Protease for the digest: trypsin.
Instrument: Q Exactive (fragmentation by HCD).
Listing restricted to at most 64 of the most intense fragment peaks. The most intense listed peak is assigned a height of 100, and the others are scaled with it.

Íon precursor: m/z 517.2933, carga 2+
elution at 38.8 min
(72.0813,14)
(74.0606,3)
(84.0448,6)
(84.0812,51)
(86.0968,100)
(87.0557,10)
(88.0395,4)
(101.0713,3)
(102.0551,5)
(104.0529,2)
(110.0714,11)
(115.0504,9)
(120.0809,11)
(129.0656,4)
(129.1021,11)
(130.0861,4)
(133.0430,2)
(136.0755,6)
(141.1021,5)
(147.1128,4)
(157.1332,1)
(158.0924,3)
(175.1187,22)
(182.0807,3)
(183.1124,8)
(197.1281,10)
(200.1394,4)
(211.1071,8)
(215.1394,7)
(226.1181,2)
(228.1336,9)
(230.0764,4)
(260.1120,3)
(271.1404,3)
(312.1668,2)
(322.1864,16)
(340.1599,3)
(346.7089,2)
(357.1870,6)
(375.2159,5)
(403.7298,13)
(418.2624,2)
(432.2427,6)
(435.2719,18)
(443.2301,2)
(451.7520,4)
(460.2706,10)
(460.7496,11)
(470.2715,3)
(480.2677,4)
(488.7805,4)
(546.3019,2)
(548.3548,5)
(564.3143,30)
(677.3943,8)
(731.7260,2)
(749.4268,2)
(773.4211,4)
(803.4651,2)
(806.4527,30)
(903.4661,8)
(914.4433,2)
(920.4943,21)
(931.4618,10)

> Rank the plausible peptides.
{"LNK(gg)ELFR": "99%"}

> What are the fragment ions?
175.12 (y1) | 322.19 (y2) | 435.27 (y3) | 564.31 (y4) | 806.45 (y5) | 403.73 (y5²⁺) | 920.49 (y6) | 460.75 (y6²⁺) | 228.13 (b2) | 470.27 (b3) | 158.09 (y1-NH3) | 546.30 (y4-H2O) | 903.47 (y6-NH3) | 211.11 (b2-NH3) | 200.14 (a2) | 357.19 (internal NK(gg)) | 84.04 (E-H2O immonium) | 86.10 (L/I immonium) | 87.06 (N immonium) | 102.06 (E immonium) | 120.08 (F immonium)

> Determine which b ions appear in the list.
b2 and b3.

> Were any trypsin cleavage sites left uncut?
There are none.

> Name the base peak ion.
m/z 86.0968 is assigned as L/I immonium, that is, the immonium ion of leucine or isoleucine.

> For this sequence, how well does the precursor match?
Using the theoretical m/z of 517.2931, one obtains an error of +0.4 ppm.